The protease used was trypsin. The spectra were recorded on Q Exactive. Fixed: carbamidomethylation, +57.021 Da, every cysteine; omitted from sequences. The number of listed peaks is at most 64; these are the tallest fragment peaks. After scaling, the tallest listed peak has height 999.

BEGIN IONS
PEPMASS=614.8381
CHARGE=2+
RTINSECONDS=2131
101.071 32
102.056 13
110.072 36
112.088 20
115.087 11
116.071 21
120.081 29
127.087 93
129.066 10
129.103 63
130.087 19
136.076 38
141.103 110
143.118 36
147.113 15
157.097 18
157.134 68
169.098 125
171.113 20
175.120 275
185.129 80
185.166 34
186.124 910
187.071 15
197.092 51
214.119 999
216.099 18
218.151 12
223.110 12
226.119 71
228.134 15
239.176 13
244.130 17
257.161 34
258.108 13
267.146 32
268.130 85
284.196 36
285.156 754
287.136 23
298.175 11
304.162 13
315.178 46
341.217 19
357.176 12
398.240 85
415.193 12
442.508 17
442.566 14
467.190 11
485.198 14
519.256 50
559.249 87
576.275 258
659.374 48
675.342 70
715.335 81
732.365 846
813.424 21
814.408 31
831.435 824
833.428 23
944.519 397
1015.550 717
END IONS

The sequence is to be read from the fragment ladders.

The precursor at m/z 614.8381 with charge 2+ has a neutral mass of 1227.662 Da.

Beginning at water plus a proton (19.018), read the y ions from the C-terminus:
y1 175.120: +156.102 = R
y2 304.162: +129.042 = E
y4 519.256: +215.094 = a gap that fits N + T, or Q + S (order open)
y5 576.275: +57.019 = G
y6 675.342: +99.067 = V
y7 732.365: +57.023 = G
y8 831.435: +99.070 = V
y9 944.519: +113.084 = L/I
y10 1015.550: +71.031 = A
Difference between MH+ and the last y ion: 213.12 = a gap that fits G + R, or N + V (order open)

Reading from the N-terminal end, the b series starts at a proton (1.007):
b2 214.119: +213.112 = a gap that fits G + R, or N + V (order open)
b3 285.156: +71.037 = A
b4 398.240: +113.084 = L/I

Combined: [gap 213.112]ALVGVG[gap 215.094]ER. These steps give only the mass of each gap. L is written for L/I.

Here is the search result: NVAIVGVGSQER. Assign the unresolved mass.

- NV: calculated 213.111, observed 213.112
- SQ: calculated 215.091, observed 215.094
Calculated mass 1227.657 Da; observed 1227.662 Da.

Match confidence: 99%
Fragment matches:
175.120  y_1
304.162  y_2
519.256  y_4
576.275  y_5
675.342  y_6
732.365  y_7
831.435  y_8
944.519  y_9
1015.550  y_10
214.119  b_2
285.156  b_3
398.240  b_4
287.136  y_2-NH3
415.193  y_3-NH3
559.249  y_5-NH3
715.335  y_7-NH3
813.424  y_8-H2O
814.408  y_8-NH3
197.092  b_2-NH3
267.146  b_3-H2O
268.130  b_3-NH3
186.124  a_2
257.161  a_3
129.103  int. VG-CO
143.118  int. VA-CO
157.097  int. VG
157.134  int. AI-CO
171.113  int. VA
185.129  int. AI
216.099  int. SQ
226.119  int. VGS-H2O
244.130  int. VGS
258.108  int. QE
284.196  int. VAI
341.217  int. AIVG
101.071  Imm-Q
102.056  Imm-E
112.088  Imm-R-NH3